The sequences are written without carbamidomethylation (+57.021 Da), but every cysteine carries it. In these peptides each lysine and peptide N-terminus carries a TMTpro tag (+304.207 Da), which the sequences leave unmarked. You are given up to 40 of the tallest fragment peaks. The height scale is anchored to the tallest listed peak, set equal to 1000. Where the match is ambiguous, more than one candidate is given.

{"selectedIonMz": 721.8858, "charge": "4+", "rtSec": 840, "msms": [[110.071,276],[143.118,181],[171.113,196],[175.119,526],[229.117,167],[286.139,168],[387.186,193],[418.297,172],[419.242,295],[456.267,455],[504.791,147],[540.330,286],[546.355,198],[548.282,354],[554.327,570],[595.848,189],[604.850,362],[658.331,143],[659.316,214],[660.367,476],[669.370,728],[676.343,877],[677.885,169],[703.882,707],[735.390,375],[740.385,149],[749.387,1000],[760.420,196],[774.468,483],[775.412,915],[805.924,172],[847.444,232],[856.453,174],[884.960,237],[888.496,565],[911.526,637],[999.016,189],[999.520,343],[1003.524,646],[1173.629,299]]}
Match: LQVEHPVTECITGLDLVQEMIR (confident, 99%)
Modifications: only the fixed ones
Share of listed intensity explained: 88%
Bond coverage: 19 of 21
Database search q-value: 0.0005
Source protein: Propionyl-CoA carboxylase alpha chain, mitochondrial (PCCA, P05165)
Residues: 354-375
Protein's organism: Homo sapiens
Measured neutral mass: 2883.514 Da
Matched peaks: 110.071 -> imm(H) | 143.118 -> internal-GL-CO | 171.113 -> internal-GL | 175.119 -> y(1)+ | 229.117 -> internal-VE | 286.139 -> internal-GLD | 387.186 -> internal-TGLD | 418.297 -> b(1)+ | 419.242 -> y(3)+ | 456.267 -> b(5)++ | 504.791 -> b(6)++ | 546.355 -> b(2)+ | 548.282 -> y(4)+ | 554.327 -> b(7)++ | 595.848 -> b(8)-H2O++ | 604.850 -> b(8)++ | 658.331 -> y(5)-H2O+ | 659.316 -> y(5)-NH3+ | 660.367 -> b(9)-H2O++ | 669.370 -> b(9)++ | 676.343 -> y(5)+ | 740.385 -> b(10)-H2O++ | 749.387 -> b(10)++ | 774.468 -> b(4)+ | 775.412 -> y(6)+ | 805.924 -> b(11)++ | 847.444 -> b(12)-H2O++ | 856.453 -> b(12)++ | 884.960 -> b(13)++ | 888.496 -> y(7)+ | 911.526 -> b(5)+ | 999.016 -> b(15)++ | 999.520 -> b(15)++ iso1 | 1003.524 -> y(8)+ | 1173.629 -> y(10)+

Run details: The sample was sourced from Homo sapiens. The sample: run type: fraction series; material: spinal cord tissue; extract: high-pH reversed-phase peptide fraction; fraction: 86. Proteins were digested with trypsin. Instrument = Orbitrap Astral; fragmentation = HCD.